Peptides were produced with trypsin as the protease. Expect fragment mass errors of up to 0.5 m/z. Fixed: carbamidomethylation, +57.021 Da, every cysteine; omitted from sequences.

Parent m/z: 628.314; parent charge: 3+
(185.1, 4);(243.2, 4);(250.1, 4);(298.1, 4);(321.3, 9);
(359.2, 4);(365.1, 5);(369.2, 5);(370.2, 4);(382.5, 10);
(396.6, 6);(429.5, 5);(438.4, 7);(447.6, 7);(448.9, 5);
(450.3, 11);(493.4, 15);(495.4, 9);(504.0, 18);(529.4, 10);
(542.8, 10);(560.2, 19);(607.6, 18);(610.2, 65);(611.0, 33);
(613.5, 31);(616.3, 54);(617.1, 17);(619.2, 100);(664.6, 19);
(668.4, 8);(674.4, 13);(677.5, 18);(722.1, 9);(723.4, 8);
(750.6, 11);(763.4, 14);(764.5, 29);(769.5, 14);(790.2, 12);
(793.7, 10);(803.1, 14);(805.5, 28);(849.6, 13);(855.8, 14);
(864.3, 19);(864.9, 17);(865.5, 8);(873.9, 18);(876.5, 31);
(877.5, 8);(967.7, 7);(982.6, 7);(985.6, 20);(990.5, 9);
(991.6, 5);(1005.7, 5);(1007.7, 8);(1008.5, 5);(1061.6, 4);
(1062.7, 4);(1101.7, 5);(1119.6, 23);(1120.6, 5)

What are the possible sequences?
MR[Label:13C(6)15N(4)]QTFMANESNIER[Label:13C(6)15N(4)]K[Label:13C(6)15N(2)] - 99%

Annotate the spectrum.
* 321.3 = y2
* 438.4 = y7-H2O++
* 450.3 = y3
* 529.4 = y13+++
* 560.2 = b9++
* 674.4 = b5
* 677.5 = y5
* 764.5 = y6
* 793.7 = y13++
* 805.5 = b6
* 864.9 = b14++
* 876.5 = b7 or y14++
* 990.5 = b8
* 991.6 = b8 isotope
* 1007.7 = y8
* 1008.5 = y8 isotope
* 1061.6 = y9-NH3
* 1119.6 = b9
* 1120.6 = b9 isotope

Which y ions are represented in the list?
y2, y3, y5, y6, y8 and y13.

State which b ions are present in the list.
b5, b6, b8, b9 and b14.

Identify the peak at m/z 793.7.
mz=793.7; ion=y13++; description=the last 13 residues (QTFMANESNIERK), charge 2+